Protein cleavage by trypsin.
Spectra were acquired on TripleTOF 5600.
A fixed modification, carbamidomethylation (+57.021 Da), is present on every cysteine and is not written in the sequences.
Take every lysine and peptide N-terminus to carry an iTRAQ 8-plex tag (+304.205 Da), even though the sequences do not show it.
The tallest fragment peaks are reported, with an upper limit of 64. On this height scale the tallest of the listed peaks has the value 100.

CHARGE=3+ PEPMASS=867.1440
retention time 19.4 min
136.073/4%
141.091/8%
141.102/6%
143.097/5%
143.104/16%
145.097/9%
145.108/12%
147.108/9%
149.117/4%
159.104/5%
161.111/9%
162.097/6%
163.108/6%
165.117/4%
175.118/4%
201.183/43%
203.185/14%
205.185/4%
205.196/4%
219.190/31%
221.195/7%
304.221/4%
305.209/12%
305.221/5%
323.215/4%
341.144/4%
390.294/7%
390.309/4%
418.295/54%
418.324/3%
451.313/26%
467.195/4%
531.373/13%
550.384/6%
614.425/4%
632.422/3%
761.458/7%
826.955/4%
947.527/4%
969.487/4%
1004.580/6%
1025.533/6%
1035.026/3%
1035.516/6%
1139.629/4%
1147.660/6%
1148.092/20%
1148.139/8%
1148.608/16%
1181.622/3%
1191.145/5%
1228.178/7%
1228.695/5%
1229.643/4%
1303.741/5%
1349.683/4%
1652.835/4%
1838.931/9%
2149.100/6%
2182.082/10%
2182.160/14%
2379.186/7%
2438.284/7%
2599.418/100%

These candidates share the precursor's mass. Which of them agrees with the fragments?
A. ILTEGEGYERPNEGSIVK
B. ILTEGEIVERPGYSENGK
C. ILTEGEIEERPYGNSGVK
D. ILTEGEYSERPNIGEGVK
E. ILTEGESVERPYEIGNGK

Result: A, ILTEGEGYERPNEGSIVK. b and y ion matches: 15 for A, 11 for B, 13 for C, 13 for D and 11 for E.

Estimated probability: 99%
Annotation: 136.073 (immonium Y) | 305.209 (intact tag) | 341.144 (int(PNE)) | 390.309 (a1) | 418.295 (b1) | 451.313 (y1) | 531.373 (b2) | 550.384 (y2) | 614.425 (b3-H2O) | 632.422 (b3) | 761.458 (b4) | 826.955 (y12²⁺) | 947.527 (b6) | 1025.533 (b16²⁺) | 1035.026 (y16²⁺) | 1147.660 (y8) | 1303.741 (y9) | 1838.931 (y14) | 2149.100 (b17) | 2182.160 (y17) | 2599.418 (precursor)